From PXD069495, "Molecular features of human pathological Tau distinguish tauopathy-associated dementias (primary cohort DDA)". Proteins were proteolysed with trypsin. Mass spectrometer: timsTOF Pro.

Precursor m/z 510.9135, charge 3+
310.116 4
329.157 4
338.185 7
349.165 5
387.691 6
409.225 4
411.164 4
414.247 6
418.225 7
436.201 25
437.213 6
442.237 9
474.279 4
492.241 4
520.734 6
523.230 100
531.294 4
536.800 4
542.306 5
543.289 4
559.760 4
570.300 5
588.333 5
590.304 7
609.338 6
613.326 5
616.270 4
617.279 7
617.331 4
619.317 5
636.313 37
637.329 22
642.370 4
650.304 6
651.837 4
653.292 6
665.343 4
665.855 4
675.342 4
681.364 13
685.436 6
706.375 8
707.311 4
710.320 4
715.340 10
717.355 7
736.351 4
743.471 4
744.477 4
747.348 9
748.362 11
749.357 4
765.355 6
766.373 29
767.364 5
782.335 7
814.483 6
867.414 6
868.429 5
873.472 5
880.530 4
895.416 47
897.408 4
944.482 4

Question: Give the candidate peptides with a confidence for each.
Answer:
1) LTDHGLEEISSC[Propionamide]R (confident, 99%)

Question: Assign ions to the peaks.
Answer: internal DHG at 310.116, y2 at 349.165, internal TDHG at 411.164, y3 at 436.201, internal HGLE at 437.213, y4 at 523.230, a6 at 609.338, b6-H2O at 619.317, y5 at 636.313, b6 at 637.329, y6-H2O at 747.348, b7-H2O at 748.362, y6 at 765.355, b7 at 766.373, a8 at 867.414, b8 at 895.416